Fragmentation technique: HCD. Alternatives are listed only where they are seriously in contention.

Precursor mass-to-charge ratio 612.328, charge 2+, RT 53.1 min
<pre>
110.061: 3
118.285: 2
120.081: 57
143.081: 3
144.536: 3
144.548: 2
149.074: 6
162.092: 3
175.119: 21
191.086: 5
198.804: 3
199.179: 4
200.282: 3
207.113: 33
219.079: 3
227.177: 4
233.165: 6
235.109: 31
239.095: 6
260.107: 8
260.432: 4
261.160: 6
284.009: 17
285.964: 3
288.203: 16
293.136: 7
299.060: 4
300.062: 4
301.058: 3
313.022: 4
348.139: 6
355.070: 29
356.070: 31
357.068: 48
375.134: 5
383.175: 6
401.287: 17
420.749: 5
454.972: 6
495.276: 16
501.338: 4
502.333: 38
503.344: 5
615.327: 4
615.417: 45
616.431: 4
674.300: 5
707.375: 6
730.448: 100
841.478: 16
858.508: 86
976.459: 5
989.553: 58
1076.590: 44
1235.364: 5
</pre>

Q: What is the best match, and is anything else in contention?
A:
- FSMQDLTLIR (confident, 99%)

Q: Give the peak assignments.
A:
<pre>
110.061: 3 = n/a
118.285: 2 = n/a
120.081: 57 = immonium F
143.081: 3 = n/a
144.536: 3 = n/a
144.548: 2 = n/a
149.074: 6 = n/a
162.092: 3 = n/a
175.119: 21 = y1
191.086: 5 = int SM-CO
198.804: 3 = n/a
199.179: 4 = int LI-CO
200.282: 3 = n/a
207.113: 33 = a2
219.079: 3 = int SM
227.177: 4 = int LI
233.165: 6 = n/a
235.109: 31 = b2
239.095: 6 = n/a
260.107: 8 = int MQ
260.432: 4 = n/a
261.160: 6 = n/a
284.009: 17 = n/a
285.964: 3 = n/a
288.203: 16 = y2
293.136: 7 = n/a
299.060: 4 = n/a
300.062: 4 = n/a
301.058: 3 = n/a
313.022: 4 = n/a
348.139: 6 = b3-H2O
355.070: 29 = n/a
356.070: 31 = n/a
357.068: 48 = n/a
375.134: 5 = int MQD
383.175: 6 = n/a
401.287: 17 = y3
420.749: 5 = y7-H2O^2
454.972: 6 = n/a
495.276: 16 = y8^2
501.338: 4 = n/a
502.333: 38 = y4
503.344: 5 = n/a
615.327: 4 = n/a
615.417: 45 = y5
616.431: 4 = n/a
674.300: 5 = n/a
707.375: 6 = n/a
730.448: 100 = y6
841.478: 16 = y7-NH3
858.508: 86 = y7
976.459: 5 = n/a
989.553: 58 = y8
1076.590: 44 = y9
1235.364: 5 = n/a
</pre>